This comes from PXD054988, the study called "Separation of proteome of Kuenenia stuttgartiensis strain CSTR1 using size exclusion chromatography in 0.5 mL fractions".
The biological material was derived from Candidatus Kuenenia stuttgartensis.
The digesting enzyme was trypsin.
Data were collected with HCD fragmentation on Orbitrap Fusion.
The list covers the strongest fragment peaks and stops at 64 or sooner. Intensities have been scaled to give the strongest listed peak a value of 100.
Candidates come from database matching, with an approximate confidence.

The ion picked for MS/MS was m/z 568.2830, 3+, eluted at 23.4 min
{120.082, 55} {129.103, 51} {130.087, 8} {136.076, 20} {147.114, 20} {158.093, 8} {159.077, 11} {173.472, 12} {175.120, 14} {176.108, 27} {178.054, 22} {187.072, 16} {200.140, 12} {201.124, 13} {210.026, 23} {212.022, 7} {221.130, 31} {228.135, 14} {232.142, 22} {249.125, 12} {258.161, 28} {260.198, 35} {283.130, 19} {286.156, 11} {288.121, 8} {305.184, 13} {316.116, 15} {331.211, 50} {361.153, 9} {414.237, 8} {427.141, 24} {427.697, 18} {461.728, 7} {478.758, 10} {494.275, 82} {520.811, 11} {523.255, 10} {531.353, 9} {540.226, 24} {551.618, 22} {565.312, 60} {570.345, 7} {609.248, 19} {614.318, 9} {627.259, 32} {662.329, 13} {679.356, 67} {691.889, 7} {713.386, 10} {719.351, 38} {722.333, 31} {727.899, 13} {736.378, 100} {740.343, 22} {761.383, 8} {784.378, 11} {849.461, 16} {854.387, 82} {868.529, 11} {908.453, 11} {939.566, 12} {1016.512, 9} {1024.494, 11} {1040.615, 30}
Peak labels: y7 at 736.378; y4 at 494.275; b7 at 854.387; y6 at 679.356; y5 at 565.312; y3 at 331.211; y7-NH3 at 719.351; b5 at 627.259; b6-H2O at 722.333; b4 at 540.226; b3 at 427.141; b6 at 740.343; y2 at 232.142; imm(Y) at 136.076; b5-H2O at 609.248; b7²⁺ at 427.697; y8 at 849.461; internal-IN at 228.135; y1 at 175.120; internal-LS at 201.124; y6-NH3 at 662.329; internal-IN-CO at 200.140; b9 at 1024.494; y1-NH3 at 158.093
Peptide call: C[Carbamidomethyl]EHLSINLGNAYVGR
Estimated probability: 0.99
Modifications: carbamidomethylation on C1
Mass error: +0.9 ppm
Cleavages seen: 12 of 14
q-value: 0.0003
Taxon: Kuenenia stuttgartiensis
Peptide ends: one end was not made by the enzyme
Order taken from the database: C1-H3